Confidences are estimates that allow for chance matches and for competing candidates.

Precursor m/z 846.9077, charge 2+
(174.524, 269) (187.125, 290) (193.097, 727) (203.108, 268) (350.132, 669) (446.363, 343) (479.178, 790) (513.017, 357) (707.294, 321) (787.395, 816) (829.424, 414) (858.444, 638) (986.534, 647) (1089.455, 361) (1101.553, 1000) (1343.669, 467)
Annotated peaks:
* 787.395 = y6
* 858.444 = y7 +A
* 986.534 = y8 +K
* 1101.553 = y9 +D
* 1343.669 = y11 +EI
* 350.132 = b2 +YE(cam)
* 479.178 = b3 +E
* 707.294 = b5 +ID
Candidate sequences:
1. YE(cam)EIDKAPEEKER (prob. 35%)
2. (cam)-YEEIDKAPEEKER (prob. 35%)
Precursor neutral mass: 1691.801 Da

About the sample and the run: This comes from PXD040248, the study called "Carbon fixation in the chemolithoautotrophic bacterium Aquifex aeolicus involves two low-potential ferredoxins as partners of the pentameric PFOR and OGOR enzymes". Taxon: Aquifex aeolicus. Experimental condition: strain: VF5; material: cells; medium: SME mineral medium with H2/CO2 and thiosulfate; time: late exponential phase; extract: soluble fraction. Proteolysis: trypsin. Instrument: Q Exactive (fragmentation by HCD).